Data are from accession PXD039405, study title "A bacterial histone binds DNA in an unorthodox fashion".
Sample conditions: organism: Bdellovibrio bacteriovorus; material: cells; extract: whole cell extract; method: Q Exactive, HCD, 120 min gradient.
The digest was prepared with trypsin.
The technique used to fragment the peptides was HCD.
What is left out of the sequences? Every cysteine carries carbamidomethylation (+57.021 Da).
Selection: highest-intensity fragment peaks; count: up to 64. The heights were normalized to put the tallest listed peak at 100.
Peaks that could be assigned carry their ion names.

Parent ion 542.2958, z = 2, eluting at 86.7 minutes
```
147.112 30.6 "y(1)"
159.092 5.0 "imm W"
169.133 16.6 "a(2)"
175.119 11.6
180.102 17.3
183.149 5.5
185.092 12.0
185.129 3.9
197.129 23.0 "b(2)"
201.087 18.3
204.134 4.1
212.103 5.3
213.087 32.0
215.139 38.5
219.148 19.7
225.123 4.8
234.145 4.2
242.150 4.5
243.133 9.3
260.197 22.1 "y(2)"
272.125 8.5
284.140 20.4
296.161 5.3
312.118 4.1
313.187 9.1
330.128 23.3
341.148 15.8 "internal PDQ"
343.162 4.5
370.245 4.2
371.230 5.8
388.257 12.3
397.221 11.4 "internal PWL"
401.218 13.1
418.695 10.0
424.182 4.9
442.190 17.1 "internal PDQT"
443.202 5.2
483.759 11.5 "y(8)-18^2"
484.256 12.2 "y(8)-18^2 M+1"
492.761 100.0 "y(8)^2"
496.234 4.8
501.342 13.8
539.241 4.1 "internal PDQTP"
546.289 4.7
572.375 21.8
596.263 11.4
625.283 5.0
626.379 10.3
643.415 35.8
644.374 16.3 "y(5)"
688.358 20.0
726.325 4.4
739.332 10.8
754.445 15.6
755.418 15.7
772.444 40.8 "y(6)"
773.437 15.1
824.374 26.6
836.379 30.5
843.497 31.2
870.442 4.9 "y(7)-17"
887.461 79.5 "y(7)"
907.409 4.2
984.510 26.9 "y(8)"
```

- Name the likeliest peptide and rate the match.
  {"VPDQTPWLK": "99%"}

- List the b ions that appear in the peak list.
  b2.

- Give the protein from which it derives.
  Formiminoglutamase (B9G79_10855, A0A1Z3N989, Bdellovibrio bacteriovorus), residues 34 to 42.

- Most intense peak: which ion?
  Ion y(8)^2 is the peak at m/z 492.761: the last 8 residues (PDQTPWLK), charge 2+.

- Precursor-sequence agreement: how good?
  Compared with the calculated m/z (542.2953), the error amounts to +0.9 ppm.